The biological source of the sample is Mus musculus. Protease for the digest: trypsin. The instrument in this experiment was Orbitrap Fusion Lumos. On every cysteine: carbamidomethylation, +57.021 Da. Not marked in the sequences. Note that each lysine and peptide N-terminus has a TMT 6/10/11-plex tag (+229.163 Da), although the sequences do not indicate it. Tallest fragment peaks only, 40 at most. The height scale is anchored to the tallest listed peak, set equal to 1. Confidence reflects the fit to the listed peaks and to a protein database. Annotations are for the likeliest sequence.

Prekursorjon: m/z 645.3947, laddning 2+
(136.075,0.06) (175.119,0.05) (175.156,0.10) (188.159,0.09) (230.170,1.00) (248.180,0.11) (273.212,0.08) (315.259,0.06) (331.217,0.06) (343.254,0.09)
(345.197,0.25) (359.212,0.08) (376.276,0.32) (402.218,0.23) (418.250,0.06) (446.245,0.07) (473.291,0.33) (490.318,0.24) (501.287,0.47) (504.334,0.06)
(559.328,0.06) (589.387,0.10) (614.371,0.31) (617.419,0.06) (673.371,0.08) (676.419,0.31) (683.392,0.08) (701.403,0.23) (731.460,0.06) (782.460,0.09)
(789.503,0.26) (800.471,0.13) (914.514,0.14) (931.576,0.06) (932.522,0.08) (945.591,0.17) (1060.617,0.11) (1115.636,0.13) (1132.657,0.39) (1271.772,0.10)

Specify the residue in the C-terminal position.
Residue: lysine (K).

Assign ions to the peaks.
376.276 -> y1+; 490.318 -> y2+; 589.387 -> y3+; 676.419 -> y4+; 789.503 -> y5+; 945.591 -> y7+; 345.197 -> b1+; 402.218 -> b2+; 501.287 -> b3+; 614.371 -> b4+; 701.403 -> b5+; 800.471 -> b6+; 914.514 -> b7+; 683.392 -> b5-H2O+; 782.460 -> b6-H2O+; 230.170 -> intact tag

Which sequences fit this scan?
DGVISVNK [99%]

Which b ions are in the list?
b1, b2, b3, b4, b5, b6 and b7.

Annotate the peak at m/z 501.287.
m/z 501.287 represents b3+, namely the first 3 residues (DGV), charge 1+.

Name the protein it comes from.
Nidogen-2 (Nid2, O88322), residues 1364 to 1371; it is shared, with other genes numbering 1.